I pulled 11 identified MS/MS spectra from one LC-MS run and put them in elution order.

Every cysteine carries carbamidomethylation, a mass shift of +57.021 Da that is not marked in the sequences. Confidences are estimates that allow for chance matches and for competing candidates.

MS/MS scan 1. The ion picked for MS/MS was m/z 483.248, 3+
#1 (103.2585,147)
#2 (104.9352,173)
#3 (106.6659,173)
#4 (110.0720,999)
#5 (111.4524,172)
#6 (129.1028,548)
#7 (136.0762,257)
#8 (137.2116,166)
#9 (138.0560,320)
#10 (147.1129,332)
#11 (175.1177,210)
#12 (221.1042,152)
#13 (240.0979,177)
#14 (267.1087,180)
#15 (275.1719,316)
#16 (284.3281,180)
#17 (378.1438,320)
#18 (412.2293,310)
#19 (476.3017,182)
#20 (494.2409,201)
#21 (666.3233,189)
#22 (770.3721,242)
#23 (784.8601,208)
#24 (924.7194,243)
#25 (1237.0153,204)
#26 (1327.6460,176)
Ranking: {"VQEHIADATAHGAK": "probable, 90%"}
Chemical formula: C61H98N20O21 | Theoretical neutral mass: 1446.7215 Da | From protein: Succinate-semialdehyde dehydrogenase [NAD(P)+] (L490_1587, A0ABR4RCX0) | Residues: 345-358
Matched peaks:
110.0720,imm. H
129.1028,y1-H2O
147.1129,y1
275.1719,y3
412.2293,y4
770.3721,y8
494.2409,b4
666.3233,y13-NH3++

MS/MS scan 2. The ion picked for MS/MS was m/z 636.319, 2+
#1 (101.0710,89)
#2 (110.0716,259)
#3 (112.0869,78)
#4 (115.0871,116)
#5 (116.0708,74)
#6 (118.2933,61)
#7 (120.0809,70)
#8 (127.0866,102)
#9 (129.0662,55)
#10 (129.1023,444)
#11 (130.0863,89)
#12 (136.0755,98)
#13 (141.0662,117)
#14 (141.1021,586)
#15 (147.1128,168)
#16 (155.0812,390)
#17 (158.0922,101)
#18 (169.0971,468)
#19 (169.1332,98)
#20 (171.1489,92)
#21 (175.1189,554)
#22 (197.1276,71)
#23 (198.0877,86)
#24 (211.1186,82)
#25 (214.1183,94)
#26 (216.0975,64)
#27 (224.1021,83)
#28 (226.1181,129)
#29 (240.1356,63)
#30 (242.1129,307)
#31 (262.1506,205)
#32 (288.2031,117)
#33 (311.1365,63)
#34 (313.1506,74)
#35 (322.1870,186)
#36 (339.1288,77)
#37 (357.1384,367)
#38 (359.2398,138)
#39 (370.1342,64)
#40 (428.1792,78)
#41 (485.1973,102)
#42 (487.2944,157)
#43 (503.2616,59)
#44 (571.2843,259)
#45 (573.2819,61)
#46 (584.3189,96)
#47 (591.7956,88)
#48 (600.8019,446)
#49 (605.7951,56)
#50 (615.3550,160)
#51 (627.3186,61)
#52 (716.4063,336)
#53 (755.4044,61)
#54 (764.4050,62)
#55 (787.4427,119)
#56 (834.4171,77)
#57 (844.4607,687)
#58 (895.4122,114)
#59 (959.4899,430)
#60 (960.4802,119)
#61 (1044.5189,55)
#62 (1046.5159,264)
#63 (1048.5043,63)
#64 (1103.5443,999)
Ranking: {"APGSDGATQQALR": "secure, 99%"}
Chemical formula: C51H86N18O20 | Theoretical neutral mass: 1270.6266 Da | From protein: Luciferase family oxidoreductase, group 1 (L490_2844, A0ABR4RB86) | Residues: 114-126
Matched peaks:
1103.5443,y11
844.4607,y8
141.1021,a2
175.1189,y1
169.0971,b2
600.8019,y12++
959.4899,y9
155.0812,internal-PG
357.1384,internal-PGSD
716.4063,y6
242.1129,internal-PGS
1046.5159,y10
615.3550,y5
487.2944,y4
359.2398,y3
226.1181,b3
787.4427,y7
288.2031,y2
127.0866,internal-PG-CO
485.1973,b6
158.0922,y1-NH3
101.0710,imm. Q
591.7956,y12-H2O++
224.1021,internal-PGS-H2O
112.0869,imm. R-NH3
428.1792,b5
313.1506,b4
627.3186,precursor-H2O++
129.0662,internal-GA

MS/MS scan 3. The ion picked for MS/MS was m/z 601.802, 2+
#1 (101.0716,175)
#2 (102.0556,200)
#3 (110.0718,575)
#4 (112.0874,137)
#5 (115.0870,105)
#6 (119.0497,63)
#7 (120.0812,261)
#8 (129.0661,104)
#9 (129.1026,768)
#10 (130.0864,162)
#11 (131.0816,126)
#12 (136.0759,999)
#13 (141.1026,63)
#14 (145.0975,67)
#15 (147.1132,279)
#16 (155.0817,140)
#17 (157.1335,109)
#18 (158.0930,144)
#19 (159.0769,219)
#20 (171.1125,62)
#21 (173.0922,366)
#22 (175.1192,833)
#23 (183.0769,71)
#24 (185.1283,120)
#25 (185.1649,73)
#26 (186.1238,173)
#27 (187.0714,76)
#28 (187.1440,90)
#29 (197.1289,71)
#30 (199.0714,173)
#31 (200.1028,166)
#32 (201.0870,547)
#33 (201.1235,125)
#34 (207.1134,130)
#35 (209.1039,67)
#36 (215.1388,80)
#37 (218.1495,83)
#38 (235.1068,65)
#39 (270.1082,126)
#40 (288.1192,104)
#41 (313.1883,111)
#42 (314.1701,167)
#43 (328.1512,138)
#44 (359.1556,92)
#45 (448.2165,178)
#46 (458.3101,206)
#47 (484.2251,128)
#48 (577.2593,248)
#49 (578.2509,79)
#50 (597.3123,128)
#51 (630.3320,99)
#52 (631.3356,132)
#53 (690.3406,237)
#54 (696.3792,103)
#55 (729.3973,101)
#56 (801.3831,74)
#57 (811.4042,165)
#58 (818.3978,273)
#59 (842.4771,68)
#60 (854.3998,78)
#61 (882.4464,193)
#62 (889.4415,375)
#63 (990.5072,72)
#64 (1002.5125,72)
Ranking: {"AEIAQIESGER": "secure, 99%"}
Chemical formula: C49H83N15O20 | Theoretical neutral mass: 1201.5939 Da | From protein: Glycine dehydrogenase (decarboxylating) (gcvP, Q7WP29) | Residues: 874-884
Matched peaks:
175.1192,y1
201.0870,b2
889.4415,y8
173.0922,a2
818.3978,y7
577.2593,y5
690.3406,y6
102.0556,imm. E
448.2165,y4
101.0716,imm. Q
314.1701,b3
158.0930,y1-NH3
112.0874,imm. R-NH3
313.1883,internal-IAQ
801.3831,y7-NH3
1002.5125,y9
183.0769,b2-H2O

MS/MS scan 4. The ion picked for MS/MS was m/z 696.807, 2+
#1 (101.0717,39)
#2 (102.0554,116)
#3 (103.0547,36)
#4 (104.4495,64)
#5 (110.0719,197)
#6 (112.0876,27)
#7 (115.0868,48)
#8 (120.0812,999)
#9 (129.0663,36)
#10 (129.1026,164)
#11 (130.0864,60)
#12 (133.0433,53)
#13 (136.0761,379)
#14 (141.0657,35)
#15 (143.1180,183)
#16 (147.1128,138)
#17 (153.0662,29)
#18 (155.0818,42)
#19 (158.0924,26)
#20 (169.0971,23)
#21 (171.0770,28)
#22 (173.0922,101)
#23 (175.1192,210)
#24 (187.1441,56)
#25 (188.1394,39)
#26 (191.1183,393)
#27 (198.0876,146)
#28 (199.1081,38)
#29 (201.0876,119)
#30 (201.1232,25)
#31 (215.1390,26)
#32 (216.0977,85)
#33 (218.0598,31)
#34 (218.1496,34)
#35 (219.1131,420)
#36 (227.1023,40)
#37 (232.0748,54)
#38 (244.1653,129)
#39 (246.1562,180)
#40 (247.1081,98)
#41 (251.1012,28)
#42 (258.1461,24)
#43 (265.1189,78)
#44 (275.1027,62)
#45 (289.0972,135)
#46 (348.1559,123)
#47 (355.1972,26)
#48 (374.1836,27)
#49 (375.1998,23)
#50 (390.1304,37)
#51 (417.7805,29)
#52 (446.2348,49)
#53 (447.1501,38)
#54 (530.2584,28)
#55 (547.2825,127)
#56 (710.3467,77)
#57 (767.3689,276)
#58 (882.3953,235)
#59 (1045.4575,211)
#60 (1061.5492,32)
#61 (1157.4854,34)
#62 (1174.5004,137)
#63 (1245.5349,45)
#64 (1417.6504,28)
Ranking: {"FAEYDGYTAEAR": "secure, 99%"}
Chemical formula: C62H85N15O22 | Theoretical neutral mass: 1391.5994 Da | From protein: ABC transporter, ATP-binding protein YbiT (L490_2851, A0ABR4RD17) | Residues: 123-134
Matched peaks:
120.0812,imm. F
219.1131,b2
191.1183,a2
136.0761,imm. Y
767.3689,y7
882.3953,y8
1045.4575,y9
175.1192,y1
246.1562,y2
1174.5004,y10
547.2825,y5
348.1559,b3
201.0876,internal-AE
102.0554,imm. E
173.0922,internal-TA
247.1081,internal-YT-H2O
265.1189,internal-YT
710.3467,y6
446.2348,y4
1245.5349,y11
155.0818,internal-TA-H2O
1157.4854,y10-NH3
530.2584,y5-NH3
112.0876,imm. R-NH3
158.0924,y1-NH3
375.1998,y3

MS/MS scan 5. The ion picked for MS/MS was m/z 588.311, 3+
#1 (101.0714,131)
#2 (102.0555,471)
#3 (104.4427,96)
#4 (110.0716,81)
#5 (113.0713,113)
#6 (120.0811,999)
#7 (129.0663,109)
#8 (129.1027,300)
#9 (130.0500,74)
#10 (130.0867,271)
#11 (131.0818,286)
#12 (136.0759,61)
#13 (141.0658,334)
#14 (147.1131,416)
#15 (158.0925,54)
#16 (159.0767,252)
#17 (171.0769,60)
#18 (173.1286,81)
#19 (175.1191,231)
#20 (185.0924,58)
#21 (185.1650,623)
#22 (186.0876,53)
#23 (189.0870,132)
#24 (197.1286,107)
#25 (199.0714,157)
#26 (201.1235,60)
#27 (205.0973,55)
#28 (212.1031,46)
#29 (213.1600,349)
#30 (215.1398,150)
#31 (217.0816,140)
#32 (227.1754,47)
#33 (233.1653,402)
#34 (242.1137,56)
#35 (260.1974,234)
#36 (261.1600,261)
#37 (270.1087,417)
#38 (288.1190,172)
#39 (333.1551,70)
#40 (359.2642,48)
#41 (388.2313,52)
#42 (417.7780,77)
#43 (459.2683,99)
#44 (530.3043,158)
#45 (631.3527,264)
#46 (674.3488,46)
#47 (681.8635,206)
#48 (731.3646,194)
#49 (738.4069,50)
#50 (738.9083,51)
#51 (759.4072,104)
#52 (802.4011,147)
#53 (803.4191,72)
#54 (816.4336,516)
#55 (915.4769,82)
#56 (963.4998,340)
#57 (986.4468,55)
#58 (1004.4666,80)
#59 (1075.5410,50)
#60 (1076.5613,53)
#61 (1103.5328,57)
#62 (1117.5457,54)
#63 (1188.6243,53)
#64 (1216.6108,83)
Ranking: {"ASEISSGRVEDATTVLK": "probable, 90%"}
Chemical formula: C73H127N21O29 | Theoretical neutral mass: 1761.9109 Da | From protein: 30S ribosomal protein S1 (rpsA, A0ABR4RBB5) | Residues: 490-506
Matched peaks:
102.0555,imm. E
270.1087,b3-H2O
147.1131,y1
141.0658,b2-H2O
129.1027,y1-H2O
131.0818,a2
130.0867,y1-NH3
159.0767,b2
260.1974,y2
681.8635,y13++
288.1190,b3
738.9083,y14++ iso1
738.4069,y14++
359.2642,y3
Probably mixed in: VLFGQTAANVR [z=2] - y1 175.1191, b2 213.1600, y3 388.2313, y4 459.2683, y5 530.3043, y6 631.3527, y7 759.4072, y8 816.4336, y9 963.4998

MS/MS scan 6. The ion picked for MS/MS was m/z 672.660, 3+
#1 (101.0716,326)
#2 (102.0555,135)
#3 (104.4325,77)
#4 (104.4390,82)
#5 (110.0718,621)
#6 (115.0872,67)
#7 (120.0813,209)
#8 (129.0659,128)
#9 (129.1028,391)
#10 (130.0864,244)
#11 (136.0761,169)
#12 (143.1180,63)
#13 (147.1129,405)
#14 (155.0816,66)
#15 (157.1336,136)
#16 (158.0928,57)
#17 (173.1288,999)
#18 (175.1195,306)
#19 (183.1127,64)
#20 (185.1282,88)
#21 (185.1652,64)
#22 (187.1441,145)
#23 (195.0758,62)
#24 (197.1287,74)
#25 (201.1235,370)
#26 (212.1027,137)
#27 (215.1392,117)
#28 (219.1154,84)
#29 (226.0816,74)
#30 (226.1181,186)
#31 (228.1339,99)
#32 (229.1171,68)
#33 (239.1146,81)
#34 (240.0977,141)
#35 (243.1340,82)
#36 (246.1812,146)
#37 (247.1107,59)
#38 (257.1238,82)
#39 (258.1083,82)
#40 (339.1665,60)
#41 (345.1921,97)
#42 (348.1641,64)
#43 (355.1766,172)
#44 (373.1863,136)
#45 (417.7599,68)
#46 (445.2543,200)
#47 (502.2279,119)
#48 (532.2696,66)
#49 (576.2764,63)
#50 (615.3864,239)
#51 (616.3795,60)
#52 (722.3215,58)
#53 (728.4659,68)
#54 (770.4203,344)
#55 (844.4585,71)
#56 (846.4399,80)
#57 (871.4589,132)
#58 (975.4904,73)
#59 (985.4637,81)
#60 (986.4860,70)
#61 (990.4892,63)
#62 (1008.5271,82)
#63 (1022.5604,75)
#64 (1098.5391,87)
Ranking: {"SLEQVQCYHTPLDAQAR": "probable, 90%"}
Chemical formula: C85H134N26O29S | Theoretical neutral mass: 2014.9531 Da | From protein: Cell division protein ZapE (BB3666, A0A0H3LSA8) | Residues: 222-238
Matched peaks:
173.1288,a2
110.0718,imm. H
201.1235,b2
770.4203,y7
101.0716,imm. Q
175.1195,y1
445.2543,y4
136.0761,imm. Y
102.0555,imm. E
871.4589,y8
1008.5271,y9
183.1127,b2-H2O
158.0928,y1-NH3

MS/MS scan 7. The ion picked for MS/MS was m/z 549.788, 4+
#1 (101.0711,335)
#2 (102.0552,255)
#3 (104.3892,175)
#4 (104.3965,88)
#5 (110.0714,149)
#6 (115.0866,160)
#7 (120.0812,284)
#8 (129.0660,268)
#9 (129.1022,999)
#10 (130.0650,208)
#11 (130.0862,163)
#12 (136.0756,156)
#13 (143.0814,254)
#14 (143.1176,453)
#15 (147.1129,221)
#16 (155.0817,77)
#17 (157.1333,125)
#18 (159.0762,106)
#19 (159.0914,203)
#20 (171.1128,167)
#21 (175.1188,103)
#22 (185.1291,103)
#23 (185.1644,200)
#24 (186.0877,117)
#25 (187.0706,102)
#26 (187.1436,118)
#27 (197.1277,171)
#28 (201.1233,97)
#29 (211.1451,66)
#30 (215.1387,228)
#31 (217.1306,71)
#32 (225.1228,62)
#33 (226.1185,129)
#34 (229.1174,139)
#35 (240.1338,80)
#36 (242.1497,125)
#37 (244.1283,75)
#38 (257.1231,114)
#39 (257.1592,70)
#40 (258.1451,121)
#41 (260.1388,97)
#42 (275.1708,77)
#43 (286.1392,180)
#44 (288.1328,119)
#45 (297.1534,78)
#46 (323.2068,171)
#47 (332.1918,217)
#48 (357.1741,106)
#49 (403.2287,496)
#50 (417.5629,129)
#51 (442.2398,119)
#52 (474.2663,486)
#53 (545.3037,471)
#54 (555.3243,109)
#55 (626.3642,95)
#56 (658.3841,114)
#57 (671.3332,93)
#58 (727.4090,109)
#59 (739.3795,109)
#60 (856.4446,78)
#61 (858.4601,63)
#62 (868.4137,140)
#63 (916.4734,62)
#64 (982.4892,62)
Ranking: {"AGLDADKPPKTWEELAAAGQK": "secure, 99%"}
Chemical formula: C97H154N26O32 | Theoretical neutral mass: 2195.1222 Da | From protein: sn-glycerol-3-phosphate-binding periplasmic protein UgpB (L490_2727, A0ABR4RK66) | Residues: 159-179
Matched peaks:
129.1022,y1-H2O
403.2287,y4
474.2663,y5
545.3037,y6
101.0711,a2
129.0660,b2
102.0552,imm. E
147.1129,y1
332.1918,y3
159.0914,imm. W
286.1392,internal-GLD
323.2068,internal-KPP
130.0862,y1-NH3
242.1497,b3
258.1451,y2-NH3
658.3841,y7
257.1231,internal-AGQ
739.3795,internal-PPKTWE
357.1741,b4
671.3332,b7
275.1708,y2
257.1592,y2-H2O
916.4734,y9

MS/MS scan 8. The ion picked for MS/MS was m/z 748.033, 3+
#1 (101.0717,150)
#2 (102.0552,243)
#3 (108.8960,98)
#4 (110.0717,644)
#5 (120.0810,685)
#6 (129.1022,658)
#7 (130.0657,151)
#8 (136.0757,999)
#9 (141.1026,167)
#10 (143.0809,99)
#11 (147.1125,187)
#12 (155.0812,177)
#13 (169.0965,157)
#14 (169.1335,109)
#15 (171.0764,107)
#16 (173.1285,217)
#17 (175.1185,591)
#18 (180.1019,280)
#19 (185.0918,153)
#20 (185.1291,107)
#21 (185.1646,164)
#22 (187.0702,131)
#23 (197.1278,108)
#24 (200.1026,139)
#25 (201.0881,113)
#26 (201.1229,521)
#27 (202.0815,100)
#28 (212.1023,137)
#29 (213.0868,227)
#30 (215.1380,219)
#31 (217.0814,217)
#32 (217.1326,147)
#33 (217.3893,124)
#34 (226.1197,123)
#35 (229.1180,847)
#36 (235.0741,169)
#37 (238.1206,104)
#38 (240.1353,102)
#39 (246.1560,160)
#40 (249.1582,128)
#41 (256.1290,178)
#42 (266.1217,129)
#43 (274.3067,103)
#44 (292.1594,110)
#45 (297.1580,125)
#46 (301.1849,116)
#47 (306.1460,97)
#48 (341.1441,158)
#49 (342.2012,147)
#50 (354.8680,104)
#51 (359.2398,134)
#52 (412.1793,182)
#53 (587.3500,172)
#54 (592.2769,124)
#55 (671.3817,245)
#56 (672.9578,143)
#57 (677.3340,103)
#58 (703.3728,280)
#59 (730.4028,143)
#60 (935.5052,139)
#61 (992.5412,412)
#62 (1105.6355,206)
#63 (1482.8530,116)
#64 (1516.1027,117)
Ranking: {"VEIM[+15.9949]SESESELGGYKEVIAR": "probable, 90%"}
Chemical formula: C95H156N24O36S | Theoretical neutral mass: 2241.0835 Da | From protein: Peptide chain release factor 1 (prfA, Q7WQE9) | Residues: 146-165
Matched peaks:
136.0757,imm. Y
229.1180,b2
175.1185,y1
201.1229,a2
102.0552,imm. E
1105.6355,y10
587.3500,y5
246.1560,y2
342.2012,b3
359.2398,y3

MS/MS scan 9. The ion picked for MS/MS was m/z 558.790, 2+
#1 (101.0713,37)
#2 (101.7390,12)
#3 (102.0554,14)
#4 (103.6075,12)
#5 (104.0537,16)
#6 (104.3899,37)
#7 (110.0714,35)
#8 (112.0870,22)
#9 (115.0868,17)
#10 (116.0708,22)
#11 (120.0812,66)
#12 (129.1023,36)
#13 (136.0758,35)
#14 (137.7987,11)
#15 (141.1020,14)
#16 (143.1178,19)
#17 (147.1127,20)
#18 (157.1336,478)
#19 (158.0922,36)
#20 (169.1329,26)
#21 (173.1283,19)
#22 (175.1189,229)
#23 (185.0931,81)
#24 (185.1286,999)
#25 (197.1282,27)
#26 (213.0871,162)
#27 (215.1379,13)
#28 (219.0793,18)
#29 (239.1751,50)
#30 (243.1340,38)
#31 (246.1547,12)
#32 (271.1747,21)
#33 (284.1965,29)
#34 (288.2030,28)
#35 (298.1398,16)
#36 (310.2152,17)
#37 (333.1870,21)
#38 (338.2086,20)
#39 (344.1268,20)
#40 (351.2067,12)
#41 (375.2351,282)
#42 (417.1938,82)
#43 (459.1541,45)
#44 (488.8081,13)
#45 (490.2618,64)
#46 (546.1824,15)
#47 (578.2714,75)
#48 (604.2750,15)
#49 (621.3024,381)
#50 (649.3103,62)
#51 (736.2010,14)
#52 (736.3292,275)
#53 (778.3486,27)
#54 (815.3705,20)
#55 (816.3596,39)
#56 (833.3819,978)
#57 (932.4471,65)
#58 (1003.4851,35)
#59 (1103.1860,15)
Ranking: {"LAVPDMDSLR": "secure, 99%"}
Chemical formula: C47H81N13O16S | Theoretical neutral mass: 1115.5645 Da | From protein: Uroporphyrinogen decarboxylase (hemE, Q7WEN2) | Residues: 114-123
Matched peaks:
185.1286,b2
833.3819,y7
157.1336,a2
621.3024,y5
375.2351,y3
736.3292,y6
175.1189,y1
213.0871,internal-PD
417.1938,y7++
185.0931,internal-PD-CO
932.4471,y8
490.2618,y4
459.1541,internal-PDMD
816.3596,y7-NH3
158.0922,y1-NH3
1003.4851,y9
284.1965,b3
288.2030,y2
197.1282,internal-VP
169.1329,internal-VP-CO
112.0870,imm. R-NH3
271.1747,y2-NH3
815.3705,y7-H2O
344.1268,internal-PDM
104.0537,imm. M
546.1824,internal-PDMDS
604.2750,y5-NH3

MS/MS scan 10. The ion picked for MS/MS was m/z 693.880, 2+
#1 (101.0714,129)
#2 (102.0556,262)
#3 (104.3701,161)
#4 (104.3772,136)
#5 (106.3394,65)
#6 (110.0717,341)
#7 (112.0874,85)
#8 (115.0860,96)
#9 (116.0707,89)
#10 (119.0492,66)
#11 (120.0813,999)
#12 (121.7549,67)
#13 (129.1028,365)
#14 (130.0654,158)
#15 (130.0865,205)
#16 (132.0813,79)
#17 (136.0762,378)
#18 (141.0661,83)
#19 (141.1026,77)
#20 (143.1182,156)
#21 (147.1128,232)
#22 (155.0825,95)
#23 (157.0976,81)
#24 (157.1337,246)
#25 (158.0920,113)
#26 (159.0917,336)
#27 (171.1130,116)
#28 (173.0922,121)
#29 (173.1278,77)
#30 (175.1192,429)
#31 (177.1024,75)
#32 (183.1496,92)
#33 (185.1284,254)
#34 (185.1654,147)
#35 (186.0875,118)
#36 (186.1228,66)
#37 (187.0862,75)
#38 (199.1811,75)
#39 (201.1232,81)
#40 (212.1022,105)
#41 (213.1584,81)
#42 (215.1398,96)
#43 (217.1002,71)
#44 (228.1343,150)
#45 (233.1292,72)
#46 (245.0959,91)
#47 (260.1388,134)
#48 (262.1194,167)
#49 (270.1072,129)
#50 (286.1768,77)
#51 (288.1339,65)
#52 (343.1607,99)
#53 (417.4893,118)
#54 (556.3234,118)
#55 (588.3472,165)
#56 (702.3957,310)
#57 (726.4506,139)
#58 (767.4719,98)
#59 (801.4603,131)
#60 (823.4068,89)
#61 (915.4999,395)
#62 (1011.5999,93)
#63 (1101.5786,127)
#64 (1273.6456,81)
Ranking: {"LATWNVNSLNVR": "secure, 99%"}
Chemical formula: C61H99N19O18 | Theoretical neutral mass: 1385.7415 Da | From protein: Exodeoxyribonuclease III (xth_1, A0ABR4REZ5) | Residues: 3-14
Matched peaks:
175.1192,y1
915.4999,y8
159.0917,imm. W
702.3957,y6
185.1284,b2
157.1337,a2
588.3472,y5
801.4603,y7
1101.5786,y9
158.0920,y1-NH3
112.0874,imm. R-NH3
286.1768,b3

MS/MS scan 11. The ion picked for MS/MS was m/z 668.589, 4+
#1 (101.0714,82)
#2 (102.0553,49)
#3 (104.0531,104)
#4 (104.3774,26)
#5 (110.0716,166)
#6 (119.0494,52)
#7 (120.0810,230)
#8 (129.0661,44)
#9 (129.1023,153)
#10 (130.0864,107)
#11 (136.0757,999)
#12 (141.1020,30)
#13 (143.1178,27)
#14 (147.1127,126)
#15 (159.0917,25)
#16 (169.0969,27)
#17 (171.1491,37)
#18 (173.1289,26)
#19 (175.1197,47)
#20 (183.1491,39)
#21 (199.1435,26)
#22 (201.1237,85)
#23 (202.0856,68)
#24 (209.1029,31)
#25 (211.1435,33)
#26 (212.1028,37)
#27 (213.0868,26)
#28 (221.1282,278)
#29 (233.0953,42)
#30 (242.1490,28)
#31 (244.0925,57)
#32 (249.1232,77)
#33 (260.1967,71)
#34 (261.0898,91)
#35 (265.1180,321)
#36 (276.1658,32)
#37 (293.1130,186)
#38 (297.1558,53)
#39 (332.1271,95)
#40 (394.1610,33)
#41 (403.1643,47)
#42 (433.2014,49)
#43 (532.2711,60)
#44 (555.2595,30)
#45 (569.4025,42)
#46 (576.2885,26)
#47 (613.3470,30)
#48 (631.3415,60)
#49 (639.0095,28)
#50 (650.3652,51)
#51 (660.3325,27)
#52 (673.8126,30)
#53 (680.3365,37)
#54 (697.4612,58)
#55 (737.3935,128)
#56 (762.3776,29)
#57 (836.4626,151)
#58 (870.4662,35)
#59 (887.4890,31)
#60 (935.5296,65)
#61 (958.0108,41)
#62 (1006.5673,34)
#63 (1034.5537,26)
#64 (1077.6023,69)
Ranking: {"YETFTDPAQAHAYVDQHGAPIVIK": "probable, 90%"}
Chemical formula: C122H179N31O37 | Theoretical neutral mass: 2670.3078 Da | From protein: Phosphoribosylamine--glycine ligase (purD, A0ABR4RDM4) | Residues: 120-143
Matched peaks:
136.0757,imm. Y
265.1180,a2
221.1282,internal-TF-CO
120.0810,imm. F
293.1130,b2
110.0716,imm. H
129.1023,y1-H2O
147.1127,y1
130.0864,y1-NH3
101.0714,imm. Q
249.1232,internal-TF
260.1967,y2
1077.6023,y10
697.4612,y7
244.0925,internal-DQ
297.1558,internal-PAQ
102.0553,imm. E
129.0661,internal-GA
569.4025,y5
958.0108,y18++
183.1491,internal-PI-CO
211.1435,internal-PI
394.1610,b3
209.1029,internal-AH
141.1020,internal-PA-CO
639.0095,y18+++
169.0969,internal-PA
576.2885,internal-PAQAHA
213.0868,internal-DP
Probably mixed in: MEAAVVSGIAFSR [z=2] - y1 175.1197, b2 261.0898, b3 332.1271, b4 403.1643, y6 650.3652, y7 737.3935, y8 836.4626, y9 935.5296, y10 1006.5673

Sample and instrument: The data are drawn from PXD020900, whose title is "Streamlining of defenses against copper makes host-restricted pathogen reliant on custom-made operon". Sample species: Bordetella bronchiseptica. The study examines how Bordetella species cope with copper excess. Bacteria grown in Stainer-Scholte medium with or without 2 mM CuSO4 were analysed by shotgun proteomics of soluble and insoluble fractions to find copper-induced proteins. Sample conditions: material: cells; medium: Stainer-Scholte medium. Proteins were proteolysed with trypsin. Data acquired on Q Exactive.